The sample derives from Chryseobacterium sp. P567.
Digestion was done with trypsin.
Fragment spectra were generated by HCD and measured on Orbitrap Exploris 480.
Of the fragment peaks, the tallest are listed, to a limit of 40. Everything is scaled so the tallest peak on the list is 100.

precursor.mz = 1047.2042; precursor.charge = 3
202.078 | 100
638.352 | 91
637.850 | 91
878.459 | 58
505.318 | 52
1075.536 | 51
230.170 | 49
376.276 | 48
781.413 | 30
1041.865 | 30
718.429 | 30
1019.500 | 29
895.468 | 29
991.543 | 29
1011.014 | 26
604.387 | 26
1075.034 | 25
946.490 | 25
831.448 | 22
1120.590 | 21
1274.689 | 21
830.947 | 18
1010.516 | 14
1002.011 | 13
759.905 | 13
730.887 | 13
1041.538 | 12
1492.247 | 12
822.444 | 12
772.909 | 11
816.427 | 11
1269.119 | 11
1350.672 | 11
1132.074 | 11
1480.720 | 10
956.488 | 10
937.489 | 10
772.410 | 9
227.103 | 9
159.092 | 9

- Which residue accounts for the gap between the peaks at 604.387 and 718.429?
  It works out to 114.042, which fits asparagine (N) (residue mass 114.043).

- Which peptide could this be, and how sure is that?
  [TMT6plex]-GIYRPETIDWTVETEEIC[Carbamidomethyl]NVEK[TMT6plex] (very strong)

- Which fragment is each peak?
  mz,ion
159.092,immonium W
227.103,internal PE
230.170,whole tag
376.276,y1
505.318,y2
604.387,y3
637.850,b9(2+)
638.352,b9(2+)+i
718.429,y4
730.887,b10(2+)
772.410,b11-H2O(2+)
772.909,b11-H2O(2+)+i
781.413,b11(2+)
830.947,b12(2+)
831.448,b12(2+)+i
878.459,y5
895.468,b13(2+)
991.543,y6
1010.516,b15(2+)
1011.014,b15(2+)+i
1041.538,parent-NH3(3+)
1041.865,parent-NH3(3+)+i
1075.034,b16(2+)
1075.536,b16(2+)+i
1120.590,y7
1274.689,b9
1350.672,y9